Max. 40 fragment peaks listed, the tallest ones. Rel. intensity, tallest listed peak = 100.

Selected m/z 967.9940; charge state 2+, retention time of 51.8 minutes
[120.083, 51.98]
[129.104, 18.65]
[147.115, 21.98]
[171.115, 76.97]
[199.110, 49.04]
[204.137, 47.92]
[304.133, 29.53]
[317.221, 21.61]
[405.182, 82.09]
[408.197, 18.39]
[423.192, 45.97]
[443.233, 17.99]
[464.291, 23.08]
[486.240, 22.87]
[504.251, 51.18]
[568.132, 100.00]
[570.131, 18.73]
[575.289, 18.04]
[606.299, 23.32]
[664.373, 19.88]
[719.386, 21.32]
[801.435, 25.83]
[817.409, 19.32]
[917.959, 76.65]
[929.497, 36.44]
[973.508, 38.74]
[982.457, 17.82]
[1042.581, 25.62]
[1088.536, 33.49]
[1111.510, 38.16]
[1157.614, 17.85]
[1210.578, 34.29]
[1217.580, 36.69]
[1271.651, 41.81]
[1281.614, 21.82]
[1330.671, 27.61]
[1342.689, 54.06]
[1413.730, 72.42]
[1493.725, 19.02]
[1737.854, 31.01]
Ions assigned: y1 +K 147.115; y2 +G 204.137; y3 +L 317.221; y4 +F 464.291; y6 +AE 664.373; y7 +H 801.435; y9 +GA 929.497; y10 +L 1042.581; y11 +D 1157.614; y12 +N 1271.651; y13 +A 1342.689; y14 +A 1413.730; b4 423.192; y1-H2O 129.104; b3-H2O 304.133; b4-H2O 405.182; b5-H2O 504.251; b6-H2O 575.289; int VA 171.115; immonium F 120.083
Rank 1: SSFTVAANDLGAHAEFLGK (99%)
Mods: none
Elemental formula: C86H131N23O28
Calculated mass: 1933.9534 Da
Precursor error: +10.4 ppm
Bond coverage: 13 of 18
Protein: Ornithine carbamoyltransferase (argF, A0AB35FXC5)
Protein positions: 62-80
Organism: Leuconostoc gelidum
Observed mass: 1933.973 Da
Stretches of unproven order: S1-T4, G11-A12, A14-E15

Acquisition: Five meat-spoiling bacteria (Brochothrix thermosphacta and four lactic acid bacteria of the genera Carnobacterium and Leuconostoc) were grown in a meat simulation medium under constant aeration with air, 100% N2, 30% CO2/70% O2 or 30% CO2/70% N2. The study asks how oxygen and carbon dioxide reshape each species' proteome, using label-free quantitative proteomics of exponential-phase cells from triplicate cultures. The peptides result from digestion with trypsin. How were the spectra acquired? On Q Exactive HF-X, using HCD.